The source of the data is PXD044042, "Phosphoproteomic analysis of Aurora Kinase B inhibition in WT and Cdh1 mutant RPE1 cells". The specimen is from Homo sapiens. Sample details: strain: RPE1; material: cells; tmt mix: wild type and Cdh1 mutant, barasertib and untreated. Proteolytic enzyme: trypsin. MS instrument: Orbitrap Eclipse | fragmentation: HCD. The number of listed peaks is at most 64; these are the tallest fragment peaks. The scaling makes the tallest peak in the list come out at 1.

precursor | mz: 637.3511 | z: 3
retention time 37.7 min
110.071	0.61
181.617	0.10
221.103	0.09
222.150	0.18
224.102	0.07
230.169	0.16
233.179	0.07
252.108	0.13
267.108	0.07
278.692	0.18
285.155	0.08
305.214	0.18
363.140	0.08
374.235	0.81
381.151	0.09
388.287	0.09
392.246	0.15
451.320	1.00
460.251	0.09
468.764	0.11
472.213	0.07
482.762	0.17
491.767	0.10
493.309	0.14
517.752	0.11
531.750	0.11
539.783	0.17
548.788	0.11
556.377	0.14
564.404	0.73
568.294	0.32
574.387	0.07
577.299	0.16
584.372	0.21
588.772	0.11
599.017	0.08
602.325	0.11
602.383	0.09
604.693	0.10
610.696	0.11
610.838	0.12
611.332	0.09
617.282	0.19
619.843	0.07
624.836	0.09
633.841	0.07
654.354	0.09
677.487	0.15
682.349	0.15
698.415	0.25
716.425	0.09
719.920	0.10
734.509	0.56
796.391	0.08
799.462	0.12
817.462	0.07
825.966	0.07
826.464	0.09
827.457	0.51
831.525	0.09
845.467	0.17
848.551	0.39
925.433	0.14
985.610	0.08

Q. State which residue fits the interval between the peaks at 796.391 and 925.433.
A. Gap 129.042: glutamate (E), residue mass 129.043.

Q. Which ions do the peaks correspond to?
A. y1+ +K(tmtpro) (451.320) | y2+ +I (564.404) | y3+ +L (677.487) | y4+ +G (734.509) | y5+ +N (848.551) | y6+ +H (985.610) | y6++ (493.309) | y10++ (719.920) | b1+ +(tmtpro)-S(ph) (472.213) | b3+ +PI (682.349) | b4+ +N (796.391) | b5+ +E (925.433) | b6++ +H (531.750) | b7++ +N (588.772) | b8++ +G (617.282) | y5-NH3+ (831.525) | b3-H3PO4+ (584.372) | b4-H3PO4+ (698.415) | b5-H3PO4+ (827.457) | b6-H3PO4++ (482.762) | b7-H3PO4++ (539.783) | b8-H3PO4++ (568.294) | b9-H3PO4++ (624.836) | a3+ (654.354) | p-H3PO4+++ (604.693) | HN internal (252.108) | EH internal (267.108) | NGL internal (285.155) | NEH-H2O internal (363.140) | NEH internal (381.151) | imm(H) (110.071) | intact tag (305.214)

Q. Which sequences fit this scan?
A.
1) (tmtpro)-S(ph)PINEHNGLIK(tmtpro)	99%

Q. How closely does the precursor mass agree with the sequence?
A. The calculated m/z equals 637.3513; accordingly, the error equals -0.3 ppm.

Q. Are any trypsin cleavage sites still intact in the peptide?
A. Missed sites: 0.

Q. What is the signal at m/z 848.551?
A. At m/z 848.551: y5+, corresponding to the last 5 residues (NGLIK), charge 1+.

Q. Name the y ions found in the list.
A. y1, y2, y3, y4, y5, y6 and y10.